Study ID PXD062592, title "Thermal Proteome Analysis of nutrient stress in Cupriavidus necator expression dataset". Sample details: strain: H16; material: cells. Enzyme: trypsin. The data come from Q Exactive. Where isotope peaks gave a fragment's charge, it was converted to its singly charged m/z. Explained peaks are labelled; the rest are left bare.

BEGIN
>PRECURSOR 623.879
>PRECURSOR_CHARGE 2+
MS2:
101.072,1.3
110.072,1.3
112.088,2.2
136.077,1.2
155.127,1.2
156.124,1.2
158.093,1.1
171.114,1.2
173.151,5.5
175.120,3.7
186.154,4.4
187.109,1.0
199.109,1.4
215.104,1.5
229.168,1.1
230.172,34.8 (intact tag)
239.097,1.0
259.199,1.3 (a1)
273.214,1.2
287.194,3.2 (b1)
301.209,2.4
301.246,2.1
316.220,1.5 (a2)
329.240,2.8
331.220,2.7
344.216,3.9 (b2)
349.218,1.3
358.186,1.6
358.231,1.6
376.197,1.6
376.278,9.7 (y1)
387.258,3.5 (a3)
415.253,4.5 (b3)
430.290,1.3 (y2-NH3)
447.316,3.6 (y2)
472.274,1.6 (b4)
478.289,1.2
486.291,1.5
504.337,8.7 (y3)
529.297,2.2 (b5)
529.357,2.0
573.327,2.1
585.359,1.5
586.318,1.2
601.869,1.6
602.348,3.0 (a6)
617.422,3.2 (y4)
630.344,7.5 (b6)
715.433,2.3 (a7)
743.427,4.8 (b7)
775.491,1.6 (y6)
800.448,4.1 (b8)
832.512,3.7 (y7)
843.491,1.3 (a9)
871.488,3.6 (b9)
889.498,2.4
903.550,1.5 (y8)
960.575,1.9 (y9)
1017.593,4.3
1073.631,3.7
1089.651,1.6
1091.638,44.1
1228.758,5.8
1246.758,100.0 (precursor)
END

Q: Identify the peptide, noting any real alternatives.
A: (tmt)-GGAGGTIGAK(tmt) (0.99)